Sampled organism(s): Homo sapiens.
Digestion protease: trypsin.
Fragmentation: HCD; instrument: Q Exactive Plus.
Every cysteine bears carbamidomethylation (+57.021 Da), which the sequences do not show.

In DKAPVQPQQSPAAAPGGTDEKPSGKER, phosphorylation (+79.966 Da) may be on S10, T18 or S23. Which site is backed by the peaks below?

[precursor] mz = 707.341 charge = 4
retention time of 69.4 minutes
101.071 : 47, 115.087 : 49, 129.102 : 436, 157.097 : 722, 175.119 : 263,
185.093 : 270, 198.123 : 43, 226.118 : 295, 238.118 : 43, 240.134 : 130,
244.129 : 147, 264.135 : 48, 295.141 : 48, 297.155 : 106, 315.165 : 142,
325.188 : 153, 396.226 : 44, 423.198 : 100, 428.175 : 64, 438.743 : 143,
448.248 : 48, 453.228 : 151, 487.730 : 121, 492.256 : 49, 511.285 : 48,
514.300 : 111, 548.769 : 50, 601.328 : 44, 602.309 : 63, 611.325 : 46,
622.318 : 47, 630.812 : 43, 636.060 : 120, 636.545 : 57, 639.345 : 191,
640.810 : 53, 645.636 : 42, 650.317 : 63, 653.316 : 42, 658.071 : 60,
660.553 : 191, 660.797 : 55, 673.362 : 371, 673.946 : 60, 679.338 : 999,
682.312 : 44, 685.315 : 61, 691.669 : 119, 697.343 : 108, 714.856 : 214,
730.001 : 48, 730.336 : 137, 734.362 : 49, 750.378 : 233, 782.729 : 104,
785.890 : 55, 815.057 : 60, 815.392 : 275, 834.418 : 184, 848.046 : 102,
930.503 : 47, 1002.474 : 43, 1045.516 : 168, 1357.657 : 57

Supporting ion data: y(13)(2+) at 679.338, y(14)(2+) at 714.856 and y(15)(2+) at 750.378. Fit: S10, not T18. What is seen for y(6) at 673.362, y(13)(2+) at 679.338 and y(15)(2+) at 750.378 fits S10 and does not fit S23. S10 bears the modification, and the peptide is DKAPVQPQQS[+79.9663]PAAAPGGTDEKPSGKER.

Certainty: high
Ion assignments: 175.12 (y(1)), 673.36 (y(6)), 930.50 (y(8)), 1045.52 (y(9)), 602.31 (y(11)(2+)), 630.81 (y(12)(2+)), 1357.66 (y(13)), 679.34 (y(13)(2+)), 453.23 (y(13)(3+)), 714.86 (y(14)(2+)), 750.38 (y(15)(2+)), 785.89 (y(16)(2+)), 834.42 (y(17)(2+)), 730.00 (y(21)(3+)), 244.13 (b(2)), 315.17 (b(3)), 511.29 (b(5)), 639.35 (b(6)), 226.12 (b(2)-H2O), 297.16 (b(3)-H2O), 622.32 (b(6)-NH3), 157.10 (int(PS-CO)), 185.09 (int(PS)), 240.13 (int(PAA)), 325.19 (int(PVQ)), 396.23 (int(APVQ)), 428.18 (int(PGGTD)), 101.07 (imm(Q))